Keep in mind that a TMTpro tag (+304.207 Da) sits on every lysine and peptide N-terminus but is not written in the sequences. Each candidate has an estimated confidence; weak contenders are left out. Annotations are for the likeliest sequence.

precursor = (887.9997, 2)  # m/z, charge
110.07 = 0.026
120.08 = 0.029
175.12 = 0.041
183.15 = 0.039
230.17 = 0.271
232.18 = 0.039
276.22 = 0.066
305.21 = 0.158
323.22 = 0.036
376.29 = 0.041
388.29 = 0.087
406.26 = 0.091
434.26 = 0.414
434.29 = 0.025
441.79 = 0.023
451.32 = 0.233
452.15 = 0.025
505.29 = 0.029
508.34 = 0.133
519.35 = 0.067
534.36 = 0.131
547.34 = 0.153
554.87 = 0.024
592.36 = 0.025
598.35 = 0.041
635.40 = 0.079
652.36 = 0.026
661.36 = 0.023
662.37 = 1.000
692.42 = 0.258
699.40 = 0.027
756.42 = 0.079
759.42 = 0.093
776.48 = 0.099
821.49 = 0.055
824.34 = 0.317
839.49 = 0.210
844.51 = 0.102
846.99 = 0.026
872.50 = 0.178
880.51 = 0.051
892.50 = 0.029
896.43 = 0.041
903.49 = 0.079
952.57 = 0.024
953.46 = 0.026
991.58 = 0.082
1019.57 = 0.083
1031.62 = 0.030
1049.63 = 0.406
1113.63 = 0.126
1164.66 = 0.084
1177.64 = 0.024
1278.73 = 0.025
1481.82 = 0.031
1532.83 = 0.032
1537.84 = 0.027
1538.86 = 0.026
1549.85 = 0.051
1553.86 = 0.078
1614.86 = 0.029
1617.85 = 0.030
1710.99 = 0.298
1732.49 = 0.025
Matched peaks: 451.32: y1, 598.35: y2, 699.40: y3, 756.42: y4, 903.49: y5, 1113.63: y7, 434.26: b1, 547.34: b2, 662.37: b3, 759.42: b4, 872.50: b5, 1019.57: b6, 1177.64: b8, 434.29: y1-NH3, 534.36: y2-CH4SO, 635.40: y3-CH4SO, 692.42: y4-CH4SO, 839.49: y5-CH4SO, 952.57: y6-CH4SO, 1049.63: y7-CH4SO, 1164.66: y8-CH4SO, 406.26: a1, 519.35: a2, 844.51: a5, 991.58: a6, 120.08: Imm-F, 305.21: intact tag
Top hit: EIDPIFGTM[+15.9949]K
Certainty: 99%
Mods: oxidation on M9; Formula: C68[13C]14H133N13[15N]4O23S; Intensity explained: 65%; Protein: Amino acid transporter heavy chain SLC3A1 (Slc3a1, Q91WV7); Taxon: Mus musculus; Neutral mass: 1773.985 Da; Residues whose order the peaks leave open: none

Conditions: The origin of the sample is Mus musculus. Recorded for this sample: strain: C57BL/6J; genotype: wild type; mixed in run: ages 6, 15, 24 and 30 months. Proteins were cut into peptides with trypsin. Spectra were acquired on Orbitrap Fusion Lumos.